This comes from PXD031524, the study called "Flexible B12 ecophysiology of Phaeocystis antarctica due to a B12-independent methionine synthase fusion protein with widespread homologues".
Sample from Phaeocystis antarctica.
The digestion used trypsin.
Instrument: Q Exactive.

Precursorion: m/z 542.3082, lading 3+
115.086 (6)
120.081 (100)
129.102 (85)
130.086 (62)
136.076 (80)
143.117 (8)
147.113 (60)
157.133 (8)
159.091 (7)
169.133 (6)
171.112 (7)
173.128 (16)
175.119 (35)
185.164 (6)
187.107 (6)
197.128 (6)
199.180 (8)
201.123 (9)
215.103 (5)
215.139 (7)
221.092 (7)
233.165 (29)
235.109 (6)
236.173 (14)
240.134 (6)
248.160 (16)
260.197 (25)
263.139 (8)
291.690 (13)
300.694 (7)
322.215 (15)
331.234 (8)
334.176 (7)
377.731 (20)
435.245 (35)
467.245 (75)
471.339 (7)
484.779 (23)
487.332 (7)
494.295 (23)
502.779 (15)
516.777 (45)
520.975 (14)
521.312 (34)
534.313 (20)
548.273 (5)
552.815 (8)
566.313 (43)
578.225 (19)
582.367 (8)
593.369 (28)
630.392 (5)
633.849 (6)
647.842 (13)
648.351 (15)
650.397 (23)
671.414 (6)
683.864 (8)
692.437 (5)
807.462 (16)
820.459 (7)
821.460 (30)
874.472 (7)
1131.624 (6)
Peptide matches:
  R[+14.0157]KTVTAM[+15.9949]DVVYALK	0.45
  RK[+14.0157]TVTAM[+15.9949]DVVYALK	0.40
The doubt is over which residue is modified.
Protein's organism: Phaeocystis antarctica | Measured neutral mass: 1623.903 Da
Fragment matches under the best match: y1-H2O 129.102, y1-NH3 130.086, Y immonium 136.076, y1 147.113, internal-TV-CO 173.128, internal-DV-CO 187.107, internal-TV 201.123, internal-DV 215.103, internal-YA 235.109, y2 260.197, internal-VY 263.139, b5-H2O^2 291.690, b5^2 300.694, y3 331.234, internal-VYA 334.176, b8^2 467.245, y4 494.295, b9^2 516.777, precursor-CH4SO^3 520.975, b10^2 566.313, b5-H2O 582.367, y5 593.369, b11^2 647.842, b6 671.414, y6 692.437, y7 807.462, b10 1131.624